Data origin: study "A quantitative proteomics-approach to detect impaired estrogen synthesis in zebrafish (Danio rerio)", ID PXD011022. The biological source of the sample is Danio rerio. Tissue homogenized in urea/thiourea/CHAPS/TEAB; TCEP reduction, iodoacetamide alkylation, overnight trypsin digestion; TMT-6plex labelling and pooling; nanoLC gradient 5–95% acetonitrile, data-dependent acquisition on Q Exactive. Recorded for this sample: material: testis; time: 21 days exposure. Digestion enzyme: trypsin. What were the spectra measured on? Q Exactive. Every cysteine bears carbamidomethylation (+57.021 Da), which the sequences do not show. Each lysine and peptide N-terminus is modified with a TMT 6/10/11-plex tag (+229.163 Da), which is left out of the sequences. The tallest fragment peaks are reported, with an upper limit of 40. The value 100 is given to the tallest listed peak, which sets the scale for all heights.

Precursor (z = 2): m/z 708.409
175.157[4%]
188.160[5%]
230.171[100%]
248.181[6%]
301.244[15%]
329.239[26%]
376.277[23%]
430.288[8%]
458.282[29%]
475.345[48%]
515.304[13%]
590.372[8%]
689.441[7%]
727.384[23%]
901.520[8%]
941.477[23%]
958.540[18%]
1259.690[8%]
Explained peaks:
230.171	whole tag
475.345	y2+
458.282	b2+
329.239	b1+
727.384	b5+
376.277	y1+
941.477	b7+
958.540	y7+
301.244	a1+
515.304	b3+
590.372	y3+
430.288	a2+
901.520	y6+
689.441	y4+
Candidate peptides:
- VEGPDVDVK, secure
Modifications: only the fixed ones; Backbone bonds with an ion: 7 of 8; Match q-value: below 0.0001; Taxon: Danio rerio; Neutral mass: 1414.803 Da; Stretches of unproven order: P4-D5